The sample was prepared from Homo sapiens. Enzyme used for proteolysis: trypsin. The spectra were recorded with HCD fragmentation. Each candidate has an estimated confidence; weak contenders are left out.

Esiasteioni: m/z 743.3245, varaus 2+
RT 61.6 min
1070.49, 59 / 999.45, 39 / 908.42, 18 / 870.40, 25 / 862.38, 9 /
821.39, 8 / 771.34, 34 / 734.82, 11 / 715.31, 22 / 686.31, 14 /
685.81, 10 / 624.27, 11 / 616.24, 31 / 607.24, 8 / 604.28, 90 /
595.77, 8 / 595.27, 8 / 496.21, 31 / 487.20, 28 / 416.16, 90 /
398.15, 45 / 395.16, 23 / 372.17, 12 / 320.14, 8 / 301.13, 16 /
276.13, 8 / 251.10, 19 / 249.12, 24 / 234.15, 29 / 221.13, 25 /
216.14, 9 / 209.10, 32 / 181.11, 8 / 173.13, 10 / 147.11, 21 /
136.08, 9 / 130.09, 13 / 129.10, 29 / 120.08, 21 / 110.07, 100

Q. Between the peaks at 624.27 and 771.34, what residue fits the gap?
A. With a residue mass of 147.07, phenylalanine (F) matches the gap of 147.07.

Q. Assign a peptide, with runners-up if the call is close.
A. DYHAEVFQ(+0.98)TC(+57.02)SK
Assignment confidence: 0.99

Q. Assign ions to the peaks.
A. 110.07 imm H; 120.08 imm F; 129.10 y(1)-H2O; 130.09 y(1)-NH3; 136.08 imm Y; 147.11 y(1); 181.11 HA-CO internal; 209.10 HA internal; 216.14 y(2)-H2O; 234.15 y(2); 251.10 a(2); 301.13 YH internal; 372.17 YHA internal; 398.15 b(3)-H2O; 416.16 b(3); 487.20 b(4); 496.21 b(8)++; 595.27 y(10)-H2O++; 595.77 y(10)-H2O++ iso1; 604.28 y(10)++; 607.24 y(5)-NH3; 616.24 b(5); 624.27 y(5); 685.81 y(11)++; 686.31 y(11)++ iso1; 715.31 b(6); 771.34 y(6); 862.38 b(7); 870.40 y(7); 999.45 y(8); 1070.49 y(9)

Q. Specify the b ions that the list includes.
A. b3, b4, b5, b6, b7 and b8.

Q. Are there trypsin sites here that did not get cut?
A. No missed cleavages.

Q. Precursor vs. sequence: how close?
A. The theoretical value, m/z 743.3194, yields a relative error of +6.9 ppm.

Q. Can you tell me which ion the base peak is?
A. m/z 110.07 is assigned as imm H, that is, the immonium ion of histidine.